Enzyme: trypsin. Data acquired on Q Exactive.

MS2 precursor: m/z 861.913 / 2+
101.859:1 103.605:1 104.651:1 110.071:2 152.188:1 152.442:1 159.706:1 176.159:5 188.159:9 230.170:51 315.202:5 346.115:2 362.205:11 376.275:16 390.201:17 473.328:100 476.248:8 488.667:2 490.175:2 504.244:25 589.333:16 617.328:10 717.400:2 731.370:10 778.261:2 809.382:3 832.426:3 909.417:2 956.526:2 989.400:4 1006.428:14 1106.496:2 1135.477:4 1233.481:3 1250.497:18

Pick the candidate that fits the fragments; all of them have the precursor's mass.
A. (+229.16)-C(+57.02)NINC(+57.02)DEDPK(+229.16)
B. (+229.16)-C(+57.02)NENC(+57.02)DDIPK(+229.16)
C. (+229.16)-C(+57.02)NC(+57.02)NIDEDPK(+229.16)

(A)
Count of matched b and y ions: 12 for A, 5 for B and 9 for C.

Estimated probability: 99%
Interpreted peaks: 230.170 (intact tag), 362.205 (a1+), 376.275 (y1+), 390.201 (b1+), 473.328 (y2+), 476.248 (a2+), 504.244 (b2+), 589.333 (a3+), 617.328 (b3+), 717.400 (y4+), 731.370 (b4+), 832.426 (y5+), 989.400 (b6-NH3+), 1006.428 (b6+), 1106.496 (y7+), 1135.477 (b7+), 1233.481 (b8-NH3+), 1250.497 (b8+)